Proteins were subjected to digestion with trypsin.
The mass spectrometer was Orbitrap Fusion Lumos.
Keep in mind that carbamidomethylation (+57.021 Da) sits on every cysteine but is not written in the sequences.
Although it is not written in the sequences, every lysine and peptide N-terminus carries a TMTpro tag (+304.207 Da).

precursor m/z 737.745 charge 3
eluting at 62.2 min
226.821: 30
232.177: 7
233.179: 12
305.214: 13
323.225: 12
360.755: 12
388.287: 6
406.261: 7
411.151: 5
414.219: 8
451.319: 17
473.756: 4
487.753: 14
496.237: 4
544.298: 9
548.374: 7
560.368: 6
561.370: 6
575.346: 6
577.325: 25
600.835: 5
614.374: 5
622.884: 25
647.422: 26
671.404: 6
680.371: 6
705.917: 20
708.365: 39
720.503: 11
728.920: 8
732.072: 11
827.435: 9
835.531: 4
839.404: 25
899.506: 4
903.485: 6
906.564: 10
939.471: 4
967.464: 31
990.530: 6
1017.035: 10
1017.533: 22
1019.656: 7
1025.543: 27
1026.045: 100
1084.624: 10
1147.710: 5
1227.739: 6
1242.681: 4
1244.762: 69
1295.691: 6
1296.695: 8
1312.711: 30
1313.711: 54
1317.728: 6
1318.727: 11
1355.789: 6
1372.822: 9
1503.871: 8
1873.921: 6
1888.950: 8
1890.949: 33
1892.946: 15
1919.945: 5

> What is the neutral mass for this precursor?
2210.213 Da, where the mass equals 3 times (m/z − 1.00728).

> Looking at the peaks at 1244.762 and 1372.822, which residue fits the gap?
Between the peaks lies a gap of 128.060, matching glutamine (Q), for which the residue mass is 128.059.

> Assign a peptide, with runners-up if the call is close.
TGNMMQPQLADKIR
Probability correct: 0.99

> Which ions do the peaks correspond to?
- 720.503: y3
- 360.755: y3(2+)
- 835.531: y4
- 906.564: y5
- 1019.656: y6
- 1147.710: y7
- 1244.762: y8
- 622.884: y8(2+)
- 1372.822: y9
- 1503.871: y10
- 903.485: y13(2+)
- 406.261: b1
- 577.325: b3
- 708.365: b4
- 839.404: b5
- 967.464: b6
- 1227.739: y8-NH3
- 614.374: y8-NH3(2+)
- 1355.789: y9-NH3
- 680.371: a4
- 939.471: a6
- 732.072: prec-NH3(3+)
- 305.214: whole tag
Likely also present: NGVHDFILVR, 2+, precursor 737.43. Ions: b3 575.346, y5 647.422, b5 827.435, y7 899.506